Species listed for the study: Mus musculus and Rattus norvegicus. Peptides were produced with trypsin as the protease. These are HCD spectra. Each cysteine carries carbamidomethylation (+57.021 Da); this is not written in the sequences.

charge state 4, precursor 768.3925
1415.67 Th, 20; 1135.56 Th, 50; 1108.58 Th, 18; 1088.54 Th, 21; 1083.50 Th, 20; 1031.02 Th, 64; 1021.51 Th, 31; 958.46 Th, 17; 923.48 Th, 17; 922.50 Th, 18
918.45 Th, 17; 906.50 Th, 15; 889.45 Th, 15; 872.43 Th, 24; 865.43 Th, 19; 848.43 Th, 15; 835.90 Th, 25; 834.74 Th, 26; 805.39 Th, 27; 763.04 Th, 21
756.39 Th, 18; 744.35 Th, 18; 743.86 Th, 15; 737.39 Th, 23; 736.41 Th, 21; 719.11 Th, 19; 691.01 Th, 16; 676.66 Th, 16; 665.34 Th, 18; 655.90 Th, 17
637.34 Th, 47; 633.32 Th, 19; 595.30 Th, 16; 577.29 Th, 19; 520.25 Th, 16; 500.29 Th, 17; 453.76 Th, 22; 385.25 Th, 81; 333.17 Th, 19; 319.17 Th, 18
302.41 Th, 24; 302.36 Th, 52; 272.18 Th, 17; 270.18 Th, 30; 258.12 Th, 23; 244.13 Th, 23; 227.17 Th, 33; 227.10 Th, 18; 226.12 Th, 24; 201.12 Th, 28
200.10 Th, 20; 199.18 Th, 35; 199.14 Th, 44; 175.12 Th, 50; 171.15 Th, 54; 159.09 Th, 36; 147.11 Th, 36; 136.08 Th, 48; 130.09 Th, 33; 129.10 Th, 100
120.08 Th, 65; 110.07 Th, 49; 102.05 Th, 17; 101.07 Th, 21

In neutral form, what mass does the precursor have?
The m/z less the proton mass (1.00728), all multiplied by 4, is 3069.541 Da.

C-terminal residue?
Arginine (R)

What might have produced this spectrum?
VVAWLAQHNFPHGVVSFCDGLVHDPLR
Reliability: 0.99

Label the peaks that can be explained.
175.12 [y1+] | 385.25 [y3+] | 500.29 [y4+] | 637.34 [y5+] | 319.17 [y5++] | 736.41 [y6+] | 906.50 [y8+] | 453.76 [y8++] | 1415.67 [y12+] | 834.74 [y22+++] | 872.43 [y23+++] | 199.14 [b2+] | 270.18 [b3+] | 171.15 [a2+] | 101.07 [immonium Q] | 110.07 [immonium H] | 120.08 [immonium F] | 159.09 [immonium W]

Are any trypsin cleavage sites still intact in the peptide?
Missed sites: 0.